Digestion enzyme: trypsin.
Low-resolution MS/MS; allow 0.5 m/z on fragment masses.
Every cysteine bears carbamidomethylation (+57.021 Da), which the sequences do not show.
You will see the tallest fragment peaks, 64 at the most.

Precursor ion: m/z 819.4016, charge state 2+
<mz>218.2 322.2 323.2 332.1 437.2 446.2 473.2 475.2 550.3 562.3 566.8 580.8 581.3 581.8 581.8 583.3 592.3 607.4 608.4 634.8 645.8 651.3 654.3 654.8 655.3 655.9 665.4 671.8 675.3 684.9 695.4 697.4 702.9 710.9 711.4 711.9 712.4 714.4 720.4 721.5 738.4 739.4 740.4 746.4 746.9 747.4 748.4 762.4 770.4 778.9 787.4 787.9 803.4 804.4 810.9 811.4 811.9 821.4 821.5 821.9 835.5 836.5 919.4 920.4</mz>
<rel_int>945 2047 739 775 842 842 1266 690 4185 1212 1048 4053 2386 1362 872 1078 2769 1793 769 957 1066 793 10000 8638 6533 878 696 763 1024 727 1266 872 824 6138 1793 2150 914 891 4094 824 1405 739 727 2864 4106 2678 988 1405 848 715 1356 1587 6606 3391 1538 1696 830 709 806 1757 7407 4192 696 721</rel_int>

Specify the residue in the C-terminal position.
Residue: glutamine (Q).

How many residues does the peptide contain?
15 amino acid residues.

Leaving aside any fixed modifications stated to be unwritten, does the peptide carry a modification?
Yes. Mods: oxidation on M12.

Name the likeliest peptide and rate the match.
{"LAHDLGLDPNNM[+15.9949]IAQ": "confident, 99%"}

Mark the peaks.
218.2 y2; 322.2 b3; 437.2 b4; 550.3 b5; 580.8 b11++; 592.3 y5; 607.4 b6; 608.4 b6 iso1; 654.3 b12++; 710.9 b13++; 720.4 b7; 721.5 b7 iso1; 803.4 y7; 804.4 y7 iso1; 835.5 b8; 836.5 b8 iso1

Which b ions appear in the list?
b3, b4, b5, b6, b7, b8, b11, b12 and b13.